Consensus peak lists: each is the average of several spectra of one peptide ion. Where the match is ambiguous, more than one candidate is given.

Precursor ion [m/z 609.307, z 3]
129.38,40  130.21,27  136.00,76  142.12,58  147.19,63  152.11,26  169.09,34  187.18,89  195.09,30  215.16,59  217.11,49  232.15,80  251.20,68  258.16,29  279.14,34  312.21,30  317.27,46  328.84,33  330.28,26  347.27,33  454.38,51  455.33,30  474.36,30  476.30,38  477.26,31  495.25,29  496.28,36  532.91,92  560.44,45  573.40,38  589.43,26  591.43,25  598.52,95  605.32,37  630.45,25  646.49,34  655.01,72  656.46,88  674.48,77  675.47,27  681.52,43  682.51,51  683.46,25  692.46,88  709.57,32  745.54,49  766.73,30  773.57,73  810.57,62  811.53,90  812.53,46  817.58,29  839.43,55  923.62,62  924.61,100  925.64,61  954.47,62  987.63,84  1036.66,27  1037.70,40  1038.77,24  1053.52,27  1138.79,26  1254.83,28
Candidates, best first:
- RGLFVTVVDFSEEN[Deamidated]GR (confidence 99%)
Modified residues: deamidation on N14; Elemental formula: C80H124N22O27; Calculated mass: 1824.9006 Da; Intensity explained: 29%; Bonds covered: 11 of 15; Residues the ladder does not order: R1-F4, G15-R16
Annotation: y2 232.15; y3-NH3 330.28; y3 347.27; b4 474.36; y4 476.30; b5 573.40; y5 605.32; b6-H2O 656.46; b6 674.48; b6 isotope 675.47; y6 692.46; b7 773.57; b15-H2O^2 817.58; y7 839.43; y8 954.47; b9 987.63; y9 1053.52

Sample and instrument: Sample from Zea mays. Peptide fragmentation: HCD. The fragment scans are low resolution (about ±0.5 m/z).